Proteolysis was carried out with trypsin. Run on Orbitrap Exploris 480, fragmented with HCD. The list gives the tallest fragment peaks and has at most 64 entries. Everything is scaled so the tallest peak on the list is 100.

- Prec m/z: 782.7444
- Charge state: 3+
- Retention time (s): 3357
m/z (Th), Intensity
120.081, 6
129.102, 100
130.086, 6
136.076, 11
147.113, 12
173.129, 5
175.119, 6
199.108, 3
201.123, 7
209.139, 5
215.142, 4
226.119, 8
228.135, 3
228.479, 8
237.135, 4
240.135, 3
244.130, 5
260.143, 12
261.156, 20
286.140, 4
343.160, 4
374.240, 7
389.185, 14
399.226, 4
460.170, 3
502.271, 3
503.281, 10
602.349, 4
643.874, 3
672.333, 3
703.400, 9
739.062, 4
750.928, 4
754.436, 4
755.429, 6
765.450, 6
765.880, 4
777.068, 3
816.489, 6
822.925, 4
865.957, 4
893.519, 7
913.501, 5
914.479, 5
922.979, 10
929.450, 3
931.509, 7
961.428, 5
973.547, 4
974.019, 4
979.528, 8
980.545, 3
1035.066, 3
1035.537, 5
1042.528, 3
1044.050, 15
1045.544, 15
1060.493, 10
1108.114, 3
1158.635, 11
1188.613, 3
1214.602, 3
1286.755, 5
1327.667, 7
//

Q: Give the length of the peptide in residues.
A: Residue count: 20.

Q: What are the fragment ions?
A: y1 +K at 147.113; y2 +N at 261.156; y3 +I at 374.240; y4 +E at 503.281; y5 +V at 602.349; y6 +T at 703.400; y7 +I at 816.489; y8 +D at 931.509; y9 +N at 1045.544; y10 +I at 1158.635; y11 +K at 1286.755; y11²⁺ at 643.874; y15²⁺ at 865.957; y16²⁺ +N at 922.979; y17²⁺ +I at 979.528; y18²⁺ +E at 1044.050; y19²⁺ +K at 1108.114; y19³⁺ at 739.062; b2 +MK at 260.143; b3 +E at 389.185; b4 +I at 502.271; b8 at 961.428; b9 +V at 1060.493; b10 +K at 1188.613; b13²⁺ +IND at 765.880; y1-H2O at 129.102; y1-NH3 at 130.086; y2-NH3 at 244.130; y8-H2O at 913.501; y8-NH3 at 914.479; y18-NH3²⁺ at 1035.537; prec-NH3³⁺ at 777.068; TV-CO internal at 173.129; TV internal at 201.123; IN internal at 228.135; IND internal at 343.160; NSEE internal at 460.170

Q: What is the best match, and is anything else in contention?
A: MKEINSEEVKINDITVEINK
Conf.: 99%